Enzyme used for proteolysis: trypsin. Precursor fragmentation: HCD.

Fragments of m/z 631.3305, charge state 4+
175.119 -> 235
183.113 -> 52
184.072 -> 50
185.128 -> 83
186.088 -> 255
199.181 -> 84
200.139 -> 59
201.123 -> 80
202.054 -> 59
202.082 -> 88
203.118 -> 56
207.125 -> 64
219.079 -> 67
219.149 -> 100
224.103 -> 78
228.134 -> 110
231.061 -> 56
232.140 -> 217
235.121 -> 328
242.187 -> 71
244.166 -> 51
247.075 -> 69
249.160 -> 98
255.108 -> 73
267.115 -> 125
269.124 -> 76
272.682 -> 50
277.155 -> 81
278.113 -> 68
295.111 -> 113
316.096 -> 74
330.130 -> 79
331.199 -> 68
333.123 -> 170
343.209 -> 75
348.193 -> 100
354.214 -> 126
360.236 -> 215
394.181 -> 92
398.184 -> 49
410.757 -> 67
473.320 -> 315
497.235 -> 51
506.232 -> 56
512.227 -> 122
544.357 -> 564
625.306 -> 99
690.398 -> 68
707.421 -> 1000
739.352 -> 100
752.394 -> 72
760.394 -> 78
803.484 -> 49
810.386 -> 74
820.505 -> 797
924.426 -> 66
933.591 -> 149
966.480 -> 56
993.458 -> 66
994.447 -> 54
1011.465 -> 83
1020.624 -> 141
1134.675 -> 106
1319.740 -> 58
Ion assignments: {"175.119": "y1+", "232.140": "y2+", "360.236": "y3+", "473.320": "y4+", "544.357": "y5+", "272.682": "y5++", "707.421": "y6+", "354.214": "y6++", "820.505": "y7+", "410.757": "y7++", "933.591": "y8+", "1020.624": "y9+", "1134.675": "y10+", "1319.740": "y12+", "186.088": "b2+", "333.123": "b3+", "343.209": "y3-NH3+", "690.398": "y6-NH3+", "803.484": "y7-NH3+", "269.124": "b3-CH4SO+", "316.096": "b3-NH3+", "398.184": "b7-H2O++", "183.113": "int(SI-H2O)", "184.072": "int(NS-H2O)", "185.128": "int(AL)", "200.139": "int(NL-CO)", "201.123": "int(SI)", "202.082": "int(NS)", "207.125": "int(PH-CO)", "219.079": "int(AM(+15.99))", "228.134": "int(NL)", "235.121": "int(PH)", "242.187": "int(LK)", "249.160": "int(IY-CO)", "267.115": "int(M(+15.99)F-CO)", "277.155": "int(IY)", "278.113": "int(YN)", "295.111": "int(M(+15.99)F)", "348.193": "int(IYA)", "394.181": "int(M(+15.99)FV)", "512.227": "int(PHYN)", "625.306": "int(PHYNL)", "739.352": "int(PHYNLN)"}
Candidate: NAM(+15.99)FVPHYNLNANSIIYALKGR
Assignment confidence: toss-up
Not ruled out: NAM(+15.99)FVPHYNLNANSILYALKGR [toss-up]